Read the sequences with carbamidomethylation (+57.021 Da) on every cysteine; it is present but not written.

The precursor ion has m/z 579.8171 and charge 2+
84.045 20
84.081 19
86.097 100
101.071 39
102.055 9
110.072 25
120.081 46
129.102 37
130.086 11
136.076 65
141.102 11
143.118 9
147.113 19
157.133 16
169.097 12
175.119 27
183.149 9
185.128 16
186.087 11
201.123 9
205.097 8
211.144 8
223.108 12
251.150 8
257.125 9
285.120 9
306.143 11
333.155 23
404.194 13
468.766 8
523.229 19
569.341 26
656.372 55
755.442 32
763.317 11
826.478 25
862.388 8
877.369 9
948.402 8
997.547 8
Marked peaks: {"y(1) +R": 175.119, "y(5)": 569.341, "y(6) +S": 656.372, "y(7) +V": 755.442, "y(8) +A": 826.478, "b(2) +FG": 205.097, "b(3) +Q": 333.155, "b(4) +A": 404.194, "y(9)-H2O++": 468.766, "int(PI-CO)": 183.149, "int(GQ)": 186.087, "int(PI)": 211.144, "int(GQA)": 257.125, "Imm-Q-NH3": 84.045, "Imm-L/I": 86.097, "Imm-Q": 101.071, "Imm-F": 120.081}
Sequence: FGQAVSPSPIR - 99%
Molecular formula: C52H83N15O15 | Calculated mass: 1157.6193 Da | Intensity explained: 56% | Bonds covered: 6 of 10 | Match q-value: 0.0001 | Taxon: Giardia intestinalis | Precursor neutral mass: 1157.620 Da

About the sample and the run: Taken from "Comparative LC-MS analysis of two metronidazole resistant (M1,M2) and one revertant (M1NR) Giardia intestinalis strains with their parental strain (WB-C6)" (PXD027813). In terms of species, the sample is from Giardia lamblia ATCC 50803. Conditions of this sample: material: trophozoite cells; medium: TYI-S-33; strain: WB-C6; genotype: parental, metronidazole sensitive. The digest was prepared with trypsin. Recorded with HCD fragmentation (instrument: Q Exactive Plus).